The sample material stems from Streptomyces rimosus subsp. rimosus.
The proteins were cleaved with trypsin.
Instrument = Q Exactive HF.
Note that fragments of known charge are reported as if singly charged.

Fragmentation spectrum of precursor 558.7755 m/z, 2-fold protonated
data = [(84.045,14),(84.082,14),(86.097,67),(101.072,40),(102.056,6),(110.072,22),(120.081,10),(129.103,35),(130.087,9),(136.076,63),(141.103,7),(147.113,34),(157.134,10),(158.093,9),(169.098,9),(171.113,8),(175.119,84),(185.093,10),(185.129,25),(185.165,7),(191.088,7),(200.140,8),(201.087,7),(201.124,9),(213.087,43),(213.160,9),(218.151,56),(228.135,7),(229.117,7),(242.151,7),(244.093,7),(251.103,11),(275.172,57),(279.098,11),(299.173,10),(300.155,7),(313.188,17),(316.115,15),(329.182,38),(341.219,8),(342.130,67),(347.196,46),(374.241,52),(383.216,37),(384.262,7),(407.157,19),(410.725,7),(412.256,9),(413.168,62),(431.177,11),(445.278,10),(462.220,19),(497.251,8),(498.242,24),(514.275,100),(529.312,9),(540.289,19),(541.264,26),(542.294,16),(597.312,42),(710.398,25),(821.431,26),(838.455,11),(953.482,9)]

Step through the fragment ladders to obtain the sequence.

The precursor at m/z 558.7755 with charge 2+ has a neutral mass of 1115.536 Da.

y series, reading in from the C-terminus, initial value water plus a proton (19.018):
y1 175.119: +156.101 = R
y3 383.216: +208.097 = perhaps A + H (order unknown)
y4 498.242: +115.026 = D
y5 597.312: +99.070 = V
y6 710.398: +113.086 = L/I
y7 838.455: +128.057 = Q
y8 953.482: +115.027 = D
Between the last y ion and the whole peptide (MH+): 163.06 = Y

Stepping through the b ions from the N-terminus, beginning from a proton (1.007):
b2 279.098: +278.091 = perhaps D + Y, or F + M, or M + M(+15.99) (order unknown)
b3 407.157: +128.059 = Q

The steps fix YDQLVD(208.097 Da)R, where a mass stands for residues that they leave open. Read L as L or I.

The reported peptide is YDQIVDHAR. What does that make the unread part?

Gap 208.097 -> HA (208.096)
The whole peptide comes to 1115.536 Da, against 1115.536 measured.

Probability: 0.99
Peak assignments: 175.119 y_1, 86.097 imm L/I, 136.076 imm Y, 597.312 y_5, 101.072 imm Q, 383.216 y_3, 821.431 y_7-NH3, 710.398 y_6, 498.242 y_4, 110.072 imm H, 407.157 b_3, 84.045 imm Q-NH3, 251.103 a_2, 838.455 y_7, 279.098 b_2, 158.093 y_1-NH3, 953.482 y_8, 341.219 int QIV, 410.725 y_7-H2O(2+)